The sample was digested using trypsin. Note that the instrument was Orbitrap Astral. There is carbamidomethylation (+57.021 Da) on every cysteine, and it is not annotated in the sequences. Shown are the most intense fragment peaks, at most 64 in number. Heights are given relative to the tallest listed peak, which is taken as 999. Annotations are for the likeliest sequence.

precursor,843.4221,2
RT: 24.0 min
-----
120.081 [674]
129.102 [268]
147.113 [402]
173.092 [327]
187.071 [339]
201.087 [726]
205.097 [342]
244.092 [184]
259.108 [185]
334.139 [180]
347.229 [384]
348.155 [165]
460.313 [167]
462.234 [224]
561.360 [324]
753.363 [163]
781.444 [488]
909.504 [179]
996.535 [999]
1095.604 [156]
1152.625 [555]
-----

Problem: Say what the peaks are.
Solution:
147.11 → y1 +K
347.23 → y3 +TV
460.31 → y4 +I
561.36 → y5 +T
781.44 → y7 +GY
909.50 → y8 +Q
996.54 → y9 +S
1095.60 → y10 +V
1152.63 → y11 +G
201.09 → b2 +AE
348.16 → b3 +F
129.10 → y1-H2O
173.09 → a2
187.07 → int. GE
205.10 → int. FG
244.09 → int. GEG
334.14 → int. EFG
120.08 → imm. F

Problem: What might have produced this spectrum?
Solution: AEFGEGVSQGYTITVK
Conf.: 0.99